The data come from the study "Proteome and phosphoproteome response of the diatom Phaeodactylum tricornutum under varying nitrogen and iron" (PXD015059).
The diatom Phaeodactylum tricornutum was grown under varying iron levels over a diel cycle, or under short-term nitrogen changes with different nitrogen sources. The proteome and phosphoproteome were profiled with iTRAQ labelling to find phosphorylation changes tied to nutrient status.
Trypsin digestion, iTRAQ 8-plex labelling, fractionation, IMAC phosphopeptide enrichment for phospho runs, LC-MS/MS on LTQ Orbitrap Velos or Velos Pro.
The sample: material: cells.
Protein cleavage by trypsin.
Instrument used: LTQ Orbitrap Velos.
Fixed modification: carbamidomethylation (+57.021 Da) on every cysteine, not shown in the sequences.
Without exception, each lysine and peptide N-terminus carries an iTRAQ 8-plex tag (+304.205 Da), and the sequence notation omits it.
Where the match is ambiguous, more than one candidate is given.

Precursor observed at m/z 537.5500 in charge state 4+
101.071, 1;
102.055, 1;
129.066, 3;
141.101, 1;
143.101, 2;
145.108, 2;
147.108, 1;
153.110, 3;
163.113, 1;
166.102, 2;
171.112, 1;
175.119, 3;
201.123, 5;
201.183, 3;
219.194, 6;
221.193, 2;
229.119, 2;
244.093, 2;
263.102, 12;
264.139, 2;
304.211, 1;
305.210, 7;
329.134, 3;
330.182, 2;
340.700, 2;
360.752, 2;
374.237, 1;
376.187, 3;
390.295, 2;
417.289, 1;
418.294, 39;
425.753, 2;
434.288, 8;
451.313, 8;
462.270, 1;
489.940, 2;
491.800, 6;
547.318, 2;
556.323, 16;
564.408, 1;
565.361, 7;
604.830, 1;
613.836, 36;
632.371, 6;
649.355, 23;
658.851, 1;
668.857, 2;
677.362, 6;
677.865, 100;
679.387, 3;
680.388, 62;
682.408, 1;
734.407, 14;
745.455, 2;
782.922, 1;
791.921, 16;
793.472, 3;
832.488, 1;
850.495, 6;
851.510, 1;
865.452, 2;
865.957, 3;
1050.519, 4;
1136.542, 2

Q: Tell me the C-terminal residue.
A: Arginine, i.e. R.

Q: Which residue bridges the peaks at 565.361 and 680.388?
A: The difference is 115.027, which corresponds to aspartate (D), residue mass 115.027.

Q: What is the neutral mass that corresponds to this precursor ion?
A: The calculation (m/z − 1.00728) × 4 returns 2146.171 Da.

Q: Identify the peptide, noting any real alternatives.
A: LFDLGAN[+0.9840]EDFIKR (confident)

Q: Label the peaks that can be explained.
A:
  101.071 int. GA-28
  102.055 E immonium
  129.066 int. GA
  171.112 int. LG
  175.119 y1
  201.123 int. DL-28
  229.119 int. DL
  244.093 int. GAN[+0.9840]
  263.102 int. FD
  304.211 y2^2
  305.210 intact tag
  360.752 y3^2
  376.187 int. FDL
  418.294 b1
  434.288 y4^2
  489.940 y10^3
  491.800 y5^2
  547.318 y6-18^2
  556.323 y6^2
  565.361 b2
  604.830 y7-18^2
  613.836 y7^2
  649.355 y8^2
  668.857 y9-18^2
  677.865 y9^2
  680.388 b3
  734.407 y10^2
  782.922 y11-18^2
  791.921 y11^2
  793.472 b4
  832.488 b5-18
  850.495 b5
  865.452 y12^2
  865.957 y12^2 13C

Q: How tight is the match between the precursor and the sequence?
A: The theoretical m/z is 537.5544, which gives an error of -8.1 ppm.